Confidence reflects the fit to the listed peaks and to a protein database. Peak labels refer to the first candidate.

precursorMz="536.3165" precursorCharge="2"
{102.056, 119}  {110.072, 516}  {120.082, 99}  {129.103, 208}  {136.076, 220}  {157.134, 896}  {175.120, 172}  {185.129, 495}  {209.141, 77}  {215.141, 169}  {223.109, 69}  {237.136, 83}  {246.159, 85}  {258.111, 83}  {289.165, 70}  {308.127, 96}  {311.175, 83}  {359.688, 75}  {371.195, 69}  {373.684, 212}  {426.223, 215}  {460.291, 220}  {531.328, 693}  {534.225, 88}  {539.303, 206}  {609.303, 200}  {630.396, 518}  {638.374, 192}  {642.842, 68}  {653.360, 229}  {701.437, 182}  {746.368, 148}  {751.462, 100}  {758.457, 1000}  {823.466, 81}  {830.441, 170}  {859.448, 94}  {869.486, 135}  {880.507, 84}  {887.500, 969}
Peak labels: y8 (758.457), y9 (887.500), a2 (157.134), y5 (531.328), y6 (630.396), b2 (185.129), y4 (460.291), y7 (701.437), y1 (175.120), internal TL (215.141), y9-H2O (869.486), immonium E (102.056), y2 (246.159), internal EGA (258.111), b4 (371.195)
Call: ALEGAVATLAR (99%)
PTMs: none; Calculated monoisotopic mass: 1070.6084 Da; Precursor error: +9.4 ppm; Share of listed intensity explained: 61%; Backbone bonds with an ion: 8 of 10; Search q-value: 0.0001
Probably mixed in: HVGVSEHIPSGYEIVIHGGR (4+, m/z 536.53): b2 (237.136), y3 (289.165), y4 (426.223), b6 (609.303), y6 (638.374), b7 (746.368), y7 (751.462), b8 (859.448), y8 (880.507)

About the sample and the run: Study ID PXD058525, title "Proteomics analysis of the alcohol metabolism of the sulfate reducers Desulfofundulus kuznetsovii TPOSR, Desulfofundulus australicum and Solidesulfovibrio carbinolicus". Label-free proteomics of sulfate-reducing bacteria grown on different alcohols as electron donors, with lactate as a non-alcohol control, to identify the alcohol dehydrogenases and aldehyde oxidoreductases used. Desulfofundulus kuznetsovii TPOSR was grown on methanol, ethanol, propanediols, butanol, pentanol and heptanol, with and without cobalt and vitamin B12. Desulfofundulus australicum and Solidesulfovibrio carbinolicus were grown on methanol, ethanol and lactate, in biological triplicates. The sample: material: cells; genotype: wild type; treatment: electron donor: methanol; dose: 20 mM; medium: sulfate basal medium with cobalt and vitamin B12; time: mid-exponential phase. The digest was prepared with trypsin. These are HCD spectra acquired on Orbitrap Exploris 480.